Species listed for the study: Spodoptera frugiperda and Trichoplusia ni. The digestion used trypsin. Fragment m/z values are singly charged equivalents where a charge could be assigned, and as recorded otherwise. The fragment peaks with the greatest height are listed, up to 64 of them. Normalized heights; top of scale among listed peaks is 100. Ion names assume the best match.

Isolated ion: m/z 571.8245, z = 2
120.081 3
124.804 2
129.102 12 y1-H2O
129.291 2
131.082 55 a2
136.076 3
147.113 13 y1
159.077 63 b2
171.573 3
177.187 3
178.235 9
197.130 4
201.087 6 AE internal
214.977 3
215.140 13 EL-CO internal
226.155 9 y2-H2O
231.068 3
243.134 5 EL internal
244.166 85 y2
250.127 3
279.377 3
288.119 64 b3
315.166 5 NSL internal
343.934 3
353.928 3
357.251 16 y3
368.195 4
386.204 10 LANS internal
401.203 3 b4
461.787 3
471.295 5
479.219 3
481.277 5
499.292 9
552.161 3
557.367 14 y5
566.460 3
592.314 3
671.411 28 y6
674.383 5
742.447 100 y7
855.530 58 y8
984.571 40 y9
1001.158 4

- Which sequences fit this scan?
  1) SAELANSLLPK (prob. 0.99)

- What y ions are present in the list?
  y1, y2, y3, y5, y6, y7, y8 and y9.

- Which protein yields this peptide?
  Muscle-specific protein 300 kDa isoform X1 (LOC118265080, A0A9R0F4L3, Spodoptera frugiperda), residues 16308 to 16318; it is shared, with other genes numbering 2.